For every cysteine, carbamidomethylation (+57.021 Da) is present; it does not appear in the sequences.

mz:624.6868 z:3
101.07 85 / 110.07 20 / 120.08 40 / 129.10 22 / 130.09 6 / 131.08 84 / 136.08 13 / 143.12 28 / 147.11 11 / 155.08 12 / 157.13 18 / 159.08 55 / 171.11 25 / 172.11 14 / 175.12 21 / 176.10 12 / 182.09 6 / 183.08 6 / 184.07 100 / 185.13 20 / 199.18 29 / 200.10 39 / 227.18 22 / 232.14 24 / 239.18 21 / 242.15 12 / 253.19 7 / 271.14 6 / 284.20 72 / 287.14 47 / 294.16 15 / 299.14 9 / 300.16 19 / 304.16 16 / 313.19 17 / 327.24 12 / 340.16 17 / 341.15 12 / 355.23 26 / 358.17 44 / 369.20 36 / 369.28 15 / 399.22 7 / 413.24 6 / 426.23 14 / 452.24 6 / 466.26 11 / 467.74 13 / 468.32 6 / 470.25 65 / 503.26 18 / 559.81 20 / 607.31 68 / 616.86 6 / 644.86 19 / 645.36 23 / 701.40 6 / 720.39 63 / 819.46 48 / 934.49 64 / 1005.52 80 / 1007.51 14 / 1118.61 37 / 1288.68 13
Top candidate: SAQALLGLLADVLHTHGR - very high, 99%
PTMs: none | Elemental formula: C82H138N26O24 | Precursor error: +0.4 ppm | Share of listed intensity explained: 78% | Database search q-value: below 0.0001 | Protein: Nucleolar complex-associated protein 3 (NCU00337, Q7RZM7) | Residues: 596-613 | Organism: Neurospora crassa | Observed mass: 1871.039 Da
Peaks accounted for: {"y1": 175.12, "y2": 232.14, "y3": 369.20, "y4": 470.25, "y5": 607.31, "y5++": 304.16, "y6": 720.39, "y7": 819.46, "y8": 934.49, "y8++": 467.74, "y9": 1005.52, "y9++": 503.26, "y10": 1118.61, "y10++": 559.81, "y12++": 644.86, "y13++": 701.40, "b2": 159.08, "b3": 287.14, "b4": 358.17, "y4-H2O": 452.24, "b4-H2O": 340.16, "b4-NH3": 341.15, "a2": 131.08, "internal LG-CO": 143.12, "internal AL-CO": 157.13, "internal LG": 171.11, "internal AQ-CO": 172.11, "internal AL": 185.13, "internal LL-CO": 199.18, "internal AQ": 200.10, "internal LL": 227.18, "internal AQA": 271.14, "internal LLG": 284.20, "internal LAD": 300.16, "internal QAL": 313.19, "internal ALLG": 355.23, "internal LADV": 399.22, "internal LLAD": 413.24, "immonium Q": 101.07, "immonium H": 110.07, "y12++ 13C": 645.36}

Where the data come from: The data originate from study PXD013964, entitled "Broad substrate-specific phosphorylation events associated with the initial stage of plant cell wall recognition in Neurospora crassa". Sample from Neurospora crassa. Experimental condition: strain: FGSC 2489; genotype: wild type; medium: Vogel's salts, pre-grown on 2% sucrose; treatment: D-galacturonic acid + L-rhamnose; dose: 1 mM each; time: 2 minute. The proteins underwent trypsin digestion. The instrument used was Q Exactive.